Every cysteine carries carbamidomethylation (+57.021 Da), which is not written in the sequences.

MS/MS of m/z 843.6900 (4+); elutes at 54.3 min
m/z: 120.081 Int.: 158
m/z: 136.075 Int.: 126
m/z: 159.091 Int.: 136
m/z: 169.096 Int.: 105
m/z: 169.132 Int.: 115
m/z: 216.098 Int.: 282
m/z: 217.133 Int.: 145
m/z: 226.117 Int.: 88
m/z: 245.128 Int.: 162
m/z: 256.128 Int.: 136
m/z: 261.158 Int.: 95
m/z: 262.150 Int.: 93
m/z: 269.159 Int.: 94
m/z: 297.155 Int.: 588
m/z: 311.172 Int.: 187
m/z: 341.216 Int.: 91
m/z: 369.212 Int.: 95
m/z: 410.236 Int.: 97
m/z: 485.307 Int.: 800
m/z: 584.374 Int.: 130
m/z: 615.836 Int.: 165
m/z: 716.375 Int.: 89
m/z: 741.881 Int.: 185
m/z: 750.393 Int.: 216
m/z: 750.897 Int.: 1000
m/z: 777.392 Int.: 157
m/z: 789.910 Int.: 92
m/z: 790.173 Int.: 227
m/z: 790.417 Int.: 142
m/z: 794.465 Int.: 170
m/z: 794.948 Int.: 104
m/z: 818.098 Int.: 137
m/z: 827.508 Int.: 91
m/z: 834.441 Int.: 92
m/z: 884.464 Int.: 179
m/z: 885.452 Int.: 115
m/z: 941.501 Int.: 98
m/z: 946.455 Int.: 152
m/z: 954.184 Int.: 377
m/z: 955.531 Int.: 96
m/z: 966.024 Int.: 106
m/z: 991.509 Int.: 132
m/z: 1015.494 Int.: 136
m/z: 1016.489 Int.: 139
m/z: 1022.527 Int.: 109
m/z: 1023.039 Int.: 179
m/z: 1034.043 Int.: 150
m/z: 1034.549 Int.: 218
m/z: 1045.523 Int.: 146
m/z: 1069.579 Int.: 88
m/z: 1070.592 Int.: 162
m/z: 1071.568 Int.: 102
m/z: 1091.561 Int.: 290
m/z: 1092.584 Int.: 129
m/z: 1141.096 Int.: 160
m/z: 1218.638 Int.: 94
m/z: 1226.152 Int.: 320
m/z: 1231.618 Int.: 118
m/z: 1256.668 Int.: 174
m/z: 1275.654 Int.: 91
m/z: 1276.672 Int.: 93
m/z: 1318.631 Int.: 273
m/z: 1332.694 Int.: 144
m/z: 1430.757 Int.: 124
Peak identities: 615.836 -> y10²⁺ | 741.881 -> y12²⁺ +HD | 777.392 -> y13²⁺ +A | 884.464 -> y15²⁺ +TL | 1034.043 -> y17²⁺ +WI | 1091.561 -> y18²⁺ +D | 1141.096 -> y19²⁺ +V | 1226.152 -> y21²⁺ +GL | 1332.694 -> y23²⁺ +NV | 1430.757 -> y25²⁺ +PV | 954.184 -> y25³⁺ | 216.098 -> b2 +SQ | 1071.568 -> b20²⁺ | 297.155 -> QPA internal | 311.172 -> PVN internal | 410.236 -> PVNV internal | 136.075 -> imm. Y | 159.091 -> imm. W | 1034.549 -> y17²⁺ isotope
Sequence: SQPAQPVNVGLVDWITLAHDHYTIAVRNTR
P(correct): 90%
Also possible: -
Mods: none
Precursor error: -6.7 ppm
Matched intensity: 35%
Backbone bonds with an ion: 11 of 29
Measured neutral mass: 3370.731 Da

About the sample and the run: The specimen is from Homo sapiens. The digestion used trypsin. Fragmentation method: HCD.